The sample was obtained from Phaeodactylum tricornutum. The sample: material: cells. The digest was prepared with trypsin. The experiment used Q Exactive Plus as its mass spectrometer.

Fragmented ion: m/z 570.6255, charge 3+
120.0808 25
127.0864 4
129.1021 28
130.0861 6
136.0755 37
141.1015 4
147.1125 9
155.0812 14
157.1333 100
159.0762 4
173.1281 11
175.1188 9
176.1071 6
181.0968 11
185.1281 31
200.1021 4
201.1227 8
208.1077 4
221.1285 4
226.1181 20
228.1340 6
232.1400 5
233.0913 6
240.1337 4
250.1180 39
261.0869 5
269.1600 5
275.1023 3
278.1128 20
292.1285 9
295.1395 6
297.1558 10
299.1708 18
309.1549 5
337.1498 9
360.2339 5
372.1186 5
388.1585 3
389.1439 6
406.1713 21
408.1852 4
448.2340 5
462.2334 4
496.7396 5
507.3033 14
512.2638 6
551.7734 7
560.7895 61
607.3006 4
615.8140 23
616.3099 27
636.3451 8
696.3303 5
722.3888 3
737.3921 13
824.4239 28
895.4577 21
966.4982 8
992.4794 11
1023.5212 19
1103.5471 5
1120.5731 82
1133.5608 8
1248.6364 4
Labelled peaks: {"120.08": "immonium F", "127.09": "int PG-28", "129.10": "y1-18", "130.09": "y1-17", "136.08": "immonium Y", "147.11": "y1", "155.08": "int PG", "157.13": "a2", "159.08": "int AS", "185.13": "b2", "200.10": "int GAA", "226.12": "int QP", "228.13": "int IN", "250.12": "int NY-28", "278.11": "int NY", "292.13": "int YQ", "297.16": "int PGAA", "299.17": "b3", "360.23": "y3", "406.17": "int NYQ", "448.23": "y8^2+", "462.23": "b4", "507.30": "y4", "512.26": "y10^2+", "560.79": "y11^2+", "615.81": "y12-18^2+", "616.31": "y12-17^2+", "636.35": "y5", "737.39": "y6", "824.42": "y7", "895.46": "y8", "966.50": "y9", "1023.52": "y10", "1103.55": "y11-17", "1120.57": "y11", "1248.64": "y12"}
Top candidate: AINYQPGAASTEFGRK
Confidence: high
Theoretical neutral mass: 1708.8533 Da; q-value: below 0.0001; Protein match: Uncharacterized protein (PHATRDRAFT_37959, B7G4J1); Residues: 41-56; Organism: Phaeodactylum tricornutum; Precursor neutral mass: 1708.855 Da; Order not fixed by the main ion series: A1-I2, G14-R15